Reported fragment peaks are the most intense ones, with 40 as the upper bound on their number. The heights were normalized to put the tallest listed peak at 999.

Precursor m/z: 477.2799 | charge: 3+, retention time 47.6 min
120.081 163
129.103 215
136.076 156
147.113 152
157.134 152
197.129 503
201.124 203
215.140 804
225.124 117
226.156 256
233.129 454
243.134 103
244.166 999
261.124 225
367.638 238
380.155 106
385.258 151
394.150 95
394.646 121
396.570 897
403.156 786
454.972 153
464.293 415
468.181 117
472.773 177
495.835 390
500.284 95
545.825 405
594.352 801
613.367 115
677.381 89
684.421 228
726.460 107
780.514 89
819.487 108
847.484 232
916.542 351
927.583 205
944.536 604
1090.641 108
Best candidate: Q[Deamidated]LPYFIRPAVPK
Certainty: secure, 99%
Other possibilities: none
Mods: deamidation on Q1
Elemental formula: C70H108N16O16
Calculated monoisotopic mass: 1428.8129 Da
Precursor error: +3.5 ppm
Bond coverage: 6 of 11
Protein: DNA-directed RNA polymerase III subunit RPC7-like (POLR3GL, Q9BT43)
Organism: Homo sapiens
Precursor neutral mass: 1428.818 Da
Peak labels:
120.081 163 imm. F
129.103 215 y1-H2O
136.076 156 imm. Y
147.113 152 y1
157.134 152 ?
197.129 503 ?
201.124 203 ?
215.140 804 a2
225.124 117 b2-H2O
226.156 256 y2-H2O
233.129 454 ?
243.134 103 b2
244.166 999 y2
261.124 225 ?
367.638 238 ?
380.155 106 ?
385.258 151 ?
394.150 95 ?
394.646 121 ?
396.570 897 y10^3+
403.156 786 ?
454.972 153 ?
464.293 415 y8^2+
468.181 117 ?
472.773 177 ?
495.835 390 ?
500.284 95 ?
545.825 405 y9^2+
594.352 801 y10^2+
613.367 115 ?
677.381 89 int(PYFIR)
684.421 228 ?
726.460 107 ?
780.514 89 y7
819.487 108 ?
847.484 232 ?
916.542 351 ?
927.583 205 y8
944.536 604 ?
1090.641 108 y9

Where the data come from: The sample comes from Homo sapiens. Proteins were digested with trypsin. Frag. method: HCD.